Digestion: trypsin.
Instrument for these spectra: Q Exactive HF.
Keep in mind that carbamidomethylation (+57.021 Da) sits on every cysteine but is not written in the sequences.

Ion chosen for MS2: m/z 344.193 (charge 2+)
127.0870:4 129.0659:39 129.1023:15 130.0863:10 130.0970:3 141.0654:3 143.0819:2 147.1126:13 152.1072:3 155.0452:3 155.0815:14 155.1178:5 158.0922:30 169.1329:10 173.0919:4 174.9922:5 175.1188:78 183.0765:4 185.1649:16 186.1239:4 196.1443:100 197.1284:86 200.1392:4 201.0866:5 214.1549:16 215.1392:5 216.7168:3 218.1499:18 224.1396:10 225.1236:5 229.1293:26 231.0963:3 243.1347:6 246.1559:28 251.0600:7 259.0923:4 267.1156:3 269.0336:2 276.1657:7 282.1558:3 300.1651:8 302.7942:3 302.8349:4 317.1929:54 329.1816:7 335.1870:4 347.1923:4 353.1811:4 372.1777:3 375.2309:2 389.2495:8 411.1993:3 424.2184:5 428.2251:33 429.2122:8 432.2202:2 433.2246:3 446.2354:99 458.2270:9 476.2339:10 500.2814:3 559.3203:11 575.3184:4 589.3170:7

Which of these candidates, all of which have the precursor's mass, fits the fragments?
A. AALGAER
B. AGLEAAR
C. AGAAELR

B - AGLEAAR. b and y ions matched in the spectrum: 3 for A, 6 for B and 3 for C.

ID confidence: 99%
Matched peaks:
446.24	y4
175.12	y1
317.19	y3
129.07	b2
428.23	y4-H2O
158.09	y1-NH3
246.16	y2
229.13	y2-NH3
214.15	a3
559.32	y5
224.14	b3-H2O
429.21	y4-NH3
300.17	y3-NH3
243.13	internal-LE
225.12	internal-LE-H2O
424.22	b5-H2O
201.09	internal-EA
215.14	internal-LE-CO
335.19	precursor-H2O^2+
173.09	internal-EA-CO
183.08	internal-EA-H2O
353.18	b4-H2O
143.08	internal-AA